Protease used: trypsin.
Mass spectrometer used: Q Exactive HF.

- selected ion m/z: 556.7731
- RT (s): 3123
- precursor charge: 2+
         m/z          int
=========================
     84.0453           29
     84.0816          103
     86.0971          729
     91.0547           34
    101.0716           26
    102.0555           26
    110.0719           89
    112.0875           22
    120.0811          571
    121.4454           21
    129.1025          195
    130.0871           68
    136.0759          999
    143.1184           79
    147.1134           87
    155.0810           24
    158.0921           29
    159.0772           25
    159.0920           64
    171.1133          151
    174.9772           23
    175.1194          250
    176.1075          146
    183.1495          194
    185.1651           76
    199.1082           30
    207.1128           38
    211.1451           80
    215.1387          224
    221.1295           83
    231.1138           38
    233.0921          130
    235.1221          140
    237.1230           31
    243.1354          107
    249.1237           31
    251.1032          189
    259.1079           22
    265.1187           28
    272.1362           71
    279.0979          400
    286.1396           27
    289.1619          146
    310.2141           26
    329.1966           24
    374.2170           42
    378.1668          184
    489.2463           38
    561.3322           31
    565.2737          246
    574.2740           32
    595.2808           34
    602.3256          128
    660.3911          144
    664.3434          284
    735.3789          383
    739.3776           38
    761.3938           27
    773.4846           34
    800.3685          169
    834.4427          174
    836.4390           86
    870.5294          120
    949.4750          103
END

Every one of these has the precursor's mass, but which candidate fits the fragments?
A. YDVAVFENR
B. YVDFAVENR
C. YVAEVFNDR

Answer: A, YDVAVFENR.

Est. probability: 0.99
Ion assignments:
- 84.0453: imm(E-H2O)
- 102.0555: imm(E)
- 112.0875: imm(R-NH3)
- 120.0811: imm(F)
- 136.0759: imm(Y)
- 143.1184: internal VA-CO
- 158.0921: y1-NH3
- 171.1133: internal VA
- 175.1194: y1
- 251.1032: a2
- 272.1362: y2-NH3
- 279.0979: b2
- 286.1396: internal DVA
- 289.1619: y2
- 378.1668: b3
- 565.2737: y4
- 664.3434: y5
- 735.3789: y6
- 834.4427: y7
- 949.4750: y8